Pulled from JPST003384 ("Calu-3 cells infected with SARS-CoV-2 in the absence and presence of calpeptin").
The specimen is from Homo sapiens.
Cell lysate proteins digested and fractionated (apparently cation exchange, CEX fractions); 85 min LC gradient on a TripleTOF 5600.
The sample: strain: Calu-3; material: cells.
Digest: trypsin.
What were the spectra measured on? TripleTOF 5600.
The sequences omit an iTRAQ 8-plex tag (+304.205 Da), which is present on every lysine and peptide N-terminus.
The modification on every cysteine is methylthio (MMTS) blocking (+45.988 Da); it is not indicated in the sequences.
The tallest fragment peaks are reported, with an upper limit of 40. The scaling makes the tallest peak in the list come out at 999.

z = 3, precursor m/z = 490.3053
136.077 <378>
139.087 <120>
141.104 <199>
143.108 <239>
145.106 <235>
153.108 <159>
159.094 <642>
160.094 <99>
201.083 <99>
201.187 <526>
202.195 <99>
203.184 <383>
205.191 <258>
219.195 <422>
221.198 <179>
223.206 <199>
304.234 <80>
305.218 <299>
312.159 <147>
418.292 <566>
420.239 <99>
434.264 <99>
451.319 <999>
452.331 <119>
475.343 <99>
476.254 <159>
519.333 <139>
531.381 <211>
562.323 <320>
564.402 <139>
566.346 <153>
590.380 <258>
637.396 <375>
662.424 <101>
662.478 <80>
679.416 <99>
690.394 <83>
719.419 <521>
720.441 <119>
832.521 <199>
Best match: LTAEIWK
Probability: 0.95
Not ruled out: none close
Calculated monoisotopic mass: 1467.8911 Da; Explained intensity: 37%; Bond coverage: 5 of 6; Source protein: Myosin-14 (MYH14, Q7Z406); Location: 633-639; Taxon: Homo sapiens; Neutral mass: 1467.894 Da
Peak annotations: 159.094: immonium W, 418.292: b1, 451.319: y1, 590.380: b3, 637.396: y2, 719.419: b4, 832.521: b5